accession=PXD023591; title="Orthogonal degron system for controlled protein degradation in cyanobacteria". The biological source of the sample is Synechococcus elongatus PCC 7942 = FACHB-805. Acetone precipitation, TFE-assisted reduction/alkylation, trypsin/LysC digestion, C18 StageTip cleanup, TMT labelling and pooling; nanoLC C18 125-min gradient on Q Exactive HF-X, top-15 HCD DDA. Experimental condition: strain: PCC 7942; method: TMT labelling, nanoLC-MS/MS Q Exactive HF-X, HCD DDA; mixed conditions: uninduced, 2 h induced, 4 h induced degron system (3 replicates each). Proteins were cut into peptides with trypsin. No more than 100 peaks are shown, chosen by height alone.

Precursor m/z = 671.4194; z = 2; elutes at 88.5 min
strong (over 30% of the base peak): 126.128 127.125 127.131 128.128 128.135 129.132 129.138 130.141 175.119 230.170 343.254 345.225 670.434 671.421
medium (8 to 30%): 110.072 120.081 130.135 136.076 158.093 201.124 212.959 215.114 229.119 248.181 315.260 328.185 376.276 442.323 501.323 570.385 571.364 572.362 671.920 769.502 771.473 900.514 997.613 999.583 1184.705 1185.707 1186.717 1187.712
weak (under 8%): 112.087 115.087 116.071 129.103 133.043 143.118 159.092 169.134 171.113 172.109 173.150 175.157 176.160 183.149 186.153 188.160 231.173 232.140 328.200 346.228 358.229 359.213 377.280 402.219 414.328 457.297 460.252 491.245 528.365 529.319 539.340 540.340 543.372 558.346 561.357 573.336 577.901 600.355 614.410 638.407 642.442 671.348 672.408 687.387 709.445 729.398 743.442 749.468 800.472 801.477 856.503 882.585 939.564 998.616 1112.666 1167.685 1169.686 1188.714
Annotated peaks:
imm. R-17	112.087
tag reporter	126.128
tag reporter	127.125
tag reporter	127.131
tag reporter	128.128
tag reporter	128.135
tag reporter	129.132
tag reporter	129.138
tag reporter	130.135
tag reporter	130.141
y1-17	158.093
y1	175.119
y2-17	215.114
cleaved tag	230.170
cleaved tag iso1	231.173
y2	232.140
a1	315.260
int. VEV	328.185
y3-17	328.200
b1	343.254
y3	345.225
y3 iso1	346.228
a2	414.328
b2	442.323
y4	460.252
a3	543.372
b3	571.364
b3 iso1	572.362
y5	573.336
parent^2	671.421
parent^2 iso1	671.920
b5	769.502
y7	771.473
b6	882.585
y8	900.514
b7	997.613
b7 iso1	998.616
y9	999.583
Putative peptide: [TMT6plex]-LVEVVLDLGR
Assignment confidence: 99%
Lower-ranked matches: n/a
Mods: a TMT 6/10/11-plex tag on the N-terminus
Precursor error: +0.9 ppm
Bonds covered: 8 of 9
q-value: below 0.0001
Observed mass: 1340.824 Da
Residues the ladder does not order: none